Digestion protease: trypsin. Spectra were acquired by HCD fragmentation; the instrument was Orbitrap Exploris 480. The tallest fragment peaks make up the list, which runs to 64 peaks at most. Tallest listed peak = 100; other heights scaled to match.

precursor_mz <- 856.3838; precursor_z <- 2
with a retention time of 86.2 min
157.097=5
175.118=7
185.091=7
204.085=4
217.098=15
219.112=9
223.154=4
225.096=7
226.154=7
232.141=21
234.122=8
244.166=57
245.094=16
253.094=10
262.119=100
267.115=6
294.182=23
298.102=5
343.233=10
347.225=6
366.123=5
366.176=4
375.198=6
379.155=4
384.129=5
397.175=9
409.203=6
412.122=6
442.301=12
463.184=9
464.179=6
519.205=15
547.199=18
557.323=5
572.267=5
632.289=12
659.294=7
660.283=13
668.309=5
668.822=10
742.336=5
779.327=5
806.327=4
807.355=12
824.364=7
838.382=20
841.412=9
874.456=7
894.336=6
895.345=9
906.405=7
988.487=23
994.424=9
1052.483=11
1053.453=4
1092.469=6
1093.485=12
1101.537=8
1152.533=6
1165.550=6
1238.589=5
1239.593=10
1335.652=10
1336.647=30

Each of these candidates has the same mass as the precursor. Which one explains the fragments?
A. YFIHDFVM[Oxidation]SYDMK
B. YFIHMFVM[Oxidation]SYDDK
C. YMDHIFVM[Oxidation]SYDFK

Candidate C.

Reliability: 99%
Annotation:
294.182  y2
409.203  y3
572.267  y4
659.294  y5
806.327  y6
1052.483  y8
1165.550  y9
547.199  b4
660.283  b5
807.355  b6
906.405  b7
1053.453  b8
742.336  y6-64
267.115  a2